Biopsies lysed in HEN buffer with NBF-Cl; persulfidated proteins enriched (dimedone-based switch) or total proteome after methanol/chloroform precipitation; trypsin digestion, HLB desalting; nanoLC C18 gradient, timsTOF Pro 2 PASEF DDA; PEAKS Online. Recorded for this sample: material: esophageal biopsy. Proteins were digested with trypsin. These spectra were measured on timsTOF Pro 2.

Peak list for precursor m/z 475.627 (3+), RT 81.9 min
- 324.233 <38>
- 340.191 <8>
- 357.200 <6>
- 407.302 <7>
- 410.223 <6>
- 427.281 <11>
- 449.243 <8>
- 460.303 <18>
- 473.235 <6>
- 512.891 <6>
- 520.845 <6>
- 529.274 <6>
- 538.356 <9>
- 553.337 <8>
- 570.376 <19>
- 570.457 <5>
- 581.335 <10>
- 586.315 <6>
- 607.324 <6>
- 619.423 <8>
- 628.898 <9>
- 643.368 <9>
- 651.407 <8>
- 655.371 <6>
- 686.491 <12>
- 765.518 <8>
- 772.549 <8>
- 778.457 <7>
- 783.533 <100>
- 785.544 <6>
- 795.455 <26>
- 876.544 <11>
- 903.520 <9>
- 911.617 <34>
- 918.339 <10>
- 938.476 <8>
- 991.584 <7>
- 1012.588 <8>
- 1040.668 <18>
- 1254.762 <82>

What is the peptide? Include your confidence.
GLDVEKPLILTVK (0.99)

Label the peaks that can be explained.
y9++ 520.85; internal PLILT 538.36; y10++ 570.38; y6 686.49; y7-H2O 765.52; y7 783.53; y8 911.62; y9 1040.67; y11 1254.76

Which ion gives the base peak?
You are looking at y7 at m/z 783.533, which corresponds to the last 7 residues (PLILTVK), charge 1+.

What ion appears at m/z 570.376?
m/z: 570.376 | Ion: y10++ | Description: the last 10 residues (VEKPLILTVK), charge 2+

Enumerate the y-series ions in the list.
y6, y7, y8, y9, y10 and y11.